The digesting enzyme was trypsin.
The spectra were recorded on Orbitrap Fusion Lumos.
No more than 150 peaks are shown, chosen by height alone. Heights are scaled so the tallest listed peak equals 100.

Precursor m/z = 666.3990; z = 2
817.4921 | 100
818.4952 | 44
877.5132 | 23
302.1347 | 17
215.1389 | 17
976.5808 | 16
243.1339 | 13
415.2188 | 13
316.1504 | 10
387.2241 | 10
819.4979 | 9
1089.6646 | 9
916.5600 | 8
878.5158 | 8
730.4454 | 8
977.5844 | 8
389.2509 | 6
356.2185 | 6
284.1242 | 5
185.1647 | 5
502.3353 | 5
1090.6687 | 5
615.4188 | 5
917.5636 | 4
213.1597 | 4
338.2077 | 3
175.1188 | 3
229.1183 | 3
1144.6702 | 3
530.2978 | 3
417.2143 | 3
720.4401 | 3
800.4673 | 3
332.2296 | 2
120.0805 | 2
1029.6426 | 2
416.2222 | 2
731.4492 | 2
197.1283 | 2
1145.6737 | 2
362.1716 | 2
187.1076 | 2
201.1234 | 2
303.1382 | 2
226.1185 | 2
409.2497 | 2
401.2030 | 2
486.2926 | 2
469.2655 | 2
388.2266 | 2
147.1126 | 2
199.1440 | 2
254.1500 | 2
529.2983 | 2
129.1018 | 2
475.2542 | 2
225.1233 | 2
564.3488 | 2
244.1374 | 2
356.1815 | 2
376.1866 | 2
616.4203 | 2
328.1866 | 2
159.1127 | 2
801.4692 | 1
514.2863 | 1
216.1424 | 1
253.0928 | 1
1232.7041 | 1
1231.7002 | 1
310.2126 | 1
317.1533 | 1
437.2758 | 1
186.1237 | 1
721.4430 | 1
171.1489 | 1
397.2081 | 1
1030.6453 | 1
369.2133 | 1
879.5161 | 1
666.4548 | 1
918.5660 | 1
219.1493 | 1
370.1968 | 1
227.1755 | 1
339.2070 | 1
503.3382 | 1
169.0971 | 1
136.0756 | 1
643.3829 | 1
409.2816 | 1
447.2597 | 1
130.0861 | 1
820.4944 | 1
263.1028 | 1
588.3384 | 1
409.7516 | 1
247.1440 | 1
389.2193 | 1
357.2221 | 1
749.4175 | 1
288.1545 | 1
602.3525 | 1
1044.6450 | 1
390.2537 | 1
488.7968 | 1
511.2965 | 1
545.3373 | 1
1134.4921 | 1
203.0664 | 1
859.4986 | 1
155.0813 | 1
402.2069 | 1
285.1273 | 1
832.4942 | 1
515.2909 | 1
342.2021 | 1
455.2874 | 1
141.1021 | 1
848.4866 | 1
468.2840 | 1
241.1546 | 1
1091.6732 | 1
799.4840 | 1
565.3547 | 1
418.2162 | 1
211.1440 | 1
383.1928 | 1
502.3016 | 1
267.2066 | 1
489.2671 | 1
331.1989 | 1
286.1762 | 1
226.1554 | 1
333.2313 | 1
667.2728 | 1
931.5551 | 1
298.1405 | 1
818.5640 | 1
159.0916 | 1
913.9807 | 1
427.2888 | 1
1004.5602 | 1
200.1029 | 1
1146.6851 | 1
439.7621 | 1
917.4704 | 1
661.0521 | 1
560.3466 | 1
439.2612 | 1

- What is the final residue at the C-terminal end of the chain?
  Lysine, K.

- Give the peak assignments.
  147.11 is y1; 332.23 is y2; 389.25 is y3; 502.34 is y4; 615.42 is y5; 730.45 is y6; 877.51 is y7; 439.26 is y7^2+; 976.58 is y8; 488.80 is y8^2+; 1089.66 is y9; 545.34 is y9^2+; 243.13 is b2; 356.22 is b3; 455.29 is b4; 602.35 is b5; 129.10 is y1-H2O; 130.09 is y1-NH3; 859.50 is y7-H2O; 225.12 is b2-H2O; 338.21 is b3-H2O; 437.28 is b4-H2O; 215.14 is a2; 427.29 is a4; 342.20 is DIL internal; 362.17 is VFD internal; 376.19 is FDI internal; 475.25 is IVFD internal; 489.27 is FDIL internal; 120.08 is immonium F; 216.14 is a2 isotope; 244.14 is b2 isotope; 333.23 is y2 isotope; 357.22 is b3 isotope; 390.25 is y3 isotope; 439.76 is y7^2+ isotope; 503.34 is y4 isotope; 616.42 is y5 isotope; 731.45 is y6 isotope; 878.52 is y7 isotope; 879.52 is y7 2nd isotope; 977.58 is y8 isotope; 1090.67 is y9 isotope; 1091.67 is y9 2nd isotope

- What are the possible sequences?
  EIIVFDILGK[+57.0215]K
Confidence: strong